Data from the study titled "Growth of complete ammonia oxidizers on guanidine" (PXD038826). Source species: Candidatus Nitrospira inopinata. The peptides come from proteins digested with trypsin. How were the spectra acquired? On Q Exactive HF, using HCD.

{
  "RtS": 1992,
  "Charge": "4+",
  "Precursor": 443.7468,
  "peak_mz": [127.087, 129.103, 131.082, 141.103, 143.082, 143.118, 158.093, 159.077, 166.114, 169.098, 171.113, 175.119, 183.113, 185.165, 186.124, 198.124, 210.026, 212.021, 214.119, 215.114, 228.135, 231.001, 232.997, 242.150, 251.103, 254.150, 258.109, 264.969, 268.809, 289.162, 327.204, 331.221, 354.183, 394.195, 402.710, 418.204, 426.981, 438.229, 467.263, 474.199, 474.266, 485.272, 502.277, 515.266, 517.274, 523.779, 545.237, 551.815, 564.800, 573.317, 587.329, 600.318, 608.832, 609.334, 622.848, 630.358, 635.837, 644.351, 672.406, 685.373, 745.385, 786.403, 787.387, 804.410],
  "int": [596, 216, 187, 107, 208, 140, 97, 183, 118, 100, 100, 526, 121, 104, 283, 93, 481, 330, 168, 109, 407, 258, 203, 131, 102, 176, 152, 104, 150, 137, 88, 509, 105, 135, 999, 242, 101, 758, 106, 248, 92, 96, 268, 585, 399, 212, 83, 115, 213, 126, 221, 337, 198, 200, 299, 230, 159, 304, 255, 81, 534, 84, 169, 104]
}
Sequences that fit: {"GTLNVAAVK[+43.0058]APGFGDRR": "90%"}
Elemental formula: C76H126N26O23
Calculated mass: 1770.9489 Da
Error: +5.2 ppm
Intensity explained: 61%
Cleavages seen: 10 of 16
Protein: Chaperonin GroEL (groEL, A0A0S4KTZ1)
Organism: Candidatus Nitrospira
Measured neutral mass: 1770.958 Da
Order taken from the database: G1-T2, L3-V5, G12-D15
Matched peaks: 131.082 -> a2 | 141.103 -> internal-AP-CO | 143.082 -> internal-AA | 143.118 -> internal-VA-CO | 158.093 -> y1-NH3 | 159.077 -> b2 | 166.114 -> y2²⁺ | 169.098 -> internal-AP | 171.113 -> internal-VA | 175.119 -> y1 | 186.124 -> internal-NV-CO | 214.119 -> internal-NV | 215.114 -> y3-NH3²⁺ | 228.135 -> internal-LN | 242.150 -> internal-VAA | 254.150 -> b3-H2O | 268.809 -> y7³⁺ | 327.204 -> internal-LNV | 331.221 -> y2 | 354.183 -> y6²⁺ | 394.195 -> y7-NH3²⁺ | 402.710 -> y7²⁺ | 438.229 -> y8²⁺ | 467.263 -> b5-H2O | 474.199 -> internal-PGFGD | 485.272 -> b5 | 515.266 -> y9-NH3²⁺ | 523.779 -> y9²⁺ | 564.800 -> y10-NH3²⁺ | 573.317 -> y10²⁺ | 600.318 -> y11-NH3²⁺ | 608.832 -> y11²⁺ | 609.334 -> b7-H2O | 635.837 -> y12-NH3²⁺ | 644.351 -> y12²⁺ | 685.373 -> y13-NH3²⁺ | 786.403 -> y7-H2O | 787.387 -> y7-NH3 | 804.410 -> y7